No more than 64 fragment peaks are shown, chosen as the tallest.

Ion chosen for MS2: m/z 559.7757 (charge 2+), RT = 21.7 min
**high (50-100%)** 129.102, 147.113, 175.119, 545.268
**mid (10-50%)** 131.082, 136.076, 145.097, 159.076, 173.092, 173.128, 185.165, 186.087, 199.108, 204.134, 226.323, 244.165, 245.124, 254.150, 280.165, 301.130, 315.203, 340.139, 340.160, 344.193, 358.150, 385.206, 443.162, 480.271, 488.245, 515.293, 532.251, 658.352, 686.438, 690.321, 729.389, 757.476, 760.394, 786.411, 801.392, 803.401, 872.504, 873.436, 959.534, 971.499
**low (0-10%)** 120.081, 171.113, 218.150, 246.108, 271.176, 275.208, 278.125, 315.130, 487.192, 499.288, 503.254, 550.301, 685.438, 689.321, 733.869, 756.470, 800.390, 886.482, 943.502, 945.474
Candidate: TGSSGALGPSER (prob. 0.99)
Molecular formula: C44H75N15O19; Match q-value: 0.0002; Protein match: Protein phosphatase 1 regulatory subunit (Ppp1r12c, A0A0G2K4R1); Organism: Rattus norvegicus; Residues whose order the peaks leave open: T1-G2, P9-E11
What each peak is:
175.119  y1 +R
488.245  y4 +PSE
545.268  y5 +G
658.352  y6 +L
729.389  y7 +A
786.411  y8 +G
873.436  y9 +S
159.076  b2 +TG
246.108  b3 +S
315.130  b4-H2O
131.082  a2

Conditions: The sample is from Rattus norvegicus. Sample conditions: strain: Brown Norway; material: visual cortex. Digestion protease: trypsin. MS used: Orbitrap Exploris 480.